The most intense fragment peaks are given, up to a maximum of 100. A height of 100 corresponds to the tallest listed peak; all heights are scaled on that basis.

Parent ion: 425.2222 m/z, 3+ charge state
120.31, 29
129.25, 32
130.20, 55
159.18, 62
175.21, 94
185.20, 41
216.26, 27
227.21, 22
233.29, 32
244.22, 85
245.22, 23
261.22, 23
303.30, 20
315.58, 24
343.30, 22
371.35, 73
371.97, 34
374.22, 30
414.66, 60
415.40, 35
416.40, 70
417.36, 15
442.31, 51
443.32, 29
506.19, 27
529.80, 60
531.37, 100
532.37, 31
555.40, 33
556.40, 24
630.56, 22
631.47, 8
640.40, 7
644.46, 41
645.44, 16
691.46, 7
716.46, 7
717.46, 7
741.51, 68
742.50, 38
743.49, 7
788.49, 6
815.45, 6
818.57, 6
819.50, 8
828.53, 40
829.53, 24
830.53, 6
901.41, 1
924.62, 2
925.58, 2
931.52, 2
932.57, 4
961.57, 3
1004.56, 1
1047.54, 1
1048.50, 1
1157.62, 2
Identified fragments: 531.37 -> y(4), 175.21 -> y(1), 371.35 -> y(6)++, 416.40 -> y(3), 741.51 -> y(6), 159.18 -> Imm-W, 414.66 -> y(7)++, 644.46 -> y(5), 828.53 -> y(7), 742.50 -> y(6) 13C, 532.37 -> y(4) 13C, 315.58 -> b(6)++, 829.53 -> y(7) 13C, 303.30 -> y(2), 645.44 -> y(5) 13C, 417.36 -> y(3) 13C
Best match: DSGWSPLDIKR (confidence 99%)
Formula: C56H88N16O18 | Calculated monoisotopic mass: 1272.6463 Da | Share of listed intensity explained: 48% | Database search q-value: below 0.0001 | Protein: RIKEN cDNA 2900026A02 gene (2900026A02Rik, A0A1B0GR85) | Position in protein: 1362-1372 | Protein's organism: Mus musculus | Order not shown by the fragments: D1-W4

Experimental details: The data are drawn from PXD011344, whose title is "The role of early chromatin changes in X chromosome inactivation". The specimen is from Mus musculus. Sample details: strain: TX1072 female embryonic stem cell line or derived clone; material: embryonic stem cell nuclear extract; extract: anti-FLAG immunoprecipitation, on-bead digest. Digested with trypsin. Data were collected with HCD fragmentation on Orbitrap Fusion. MS2 resolution: low (0.5 m/z tolerance).